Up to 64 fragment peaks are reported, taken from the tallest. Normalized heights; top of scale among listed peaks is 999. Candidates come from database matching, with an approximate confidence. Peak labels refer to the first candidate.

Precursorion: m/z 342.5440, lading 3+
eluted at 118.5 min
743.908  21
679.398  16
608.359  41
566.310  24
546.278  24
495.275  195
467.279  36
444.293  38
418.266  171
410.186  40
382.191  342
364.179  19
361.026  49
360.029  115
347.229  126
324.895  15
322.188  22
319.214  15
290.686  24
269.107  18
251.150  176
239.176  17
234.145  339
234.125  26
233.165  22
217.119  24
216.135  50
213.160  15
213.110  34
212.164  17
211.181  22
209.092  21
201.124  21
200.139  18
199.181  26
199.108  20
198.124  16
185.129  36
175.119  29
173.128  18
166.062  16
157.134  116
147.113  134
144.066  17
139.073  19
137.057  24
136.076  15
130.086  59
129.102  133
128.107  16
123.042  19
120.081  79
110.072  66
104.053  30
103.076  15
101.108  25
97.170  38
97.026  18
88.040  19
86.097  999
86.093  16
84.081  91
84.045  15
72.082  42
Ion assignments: immonium K-NH3 (84.081); immonium L/I (86.097); immonium K (101.108); immonium M (104.053); immonium H (110.072); y1-H2O (129.102); y1-NH3 (130.086); y1 (147.113); internal-LA-CO (157.134); internal-LA (185.129); y4-NH3++ (201.124); y2-H2O (216.135); y2-NH3 (217.119); y2 (234.145); b2 (251.150); internal-HM (269.107); y3 (347.229); b3-H2O (364.179); b3 (382.191); y4 (418.266); a4 (467.279); b4 (495.275); b5 (608.359); b6 (679.398)
What it could be:
  LHMLLAISK - 99%
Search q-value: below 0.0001 | Taxon: Drosophila melanogaster | Precursor neutral mass: 1024.610 Da | Stretches of unproven order: L1-H2

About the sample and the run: The sample under study is from Drosophila melanogaster. The sample: strain: S2R+; material: cells; genotype: control knockdown (lacZ dsRNA). Peptides were generated by digestion with trypsin. The mass spectrometer used was Q Exactive Plus, with HCD as the fragmentation method.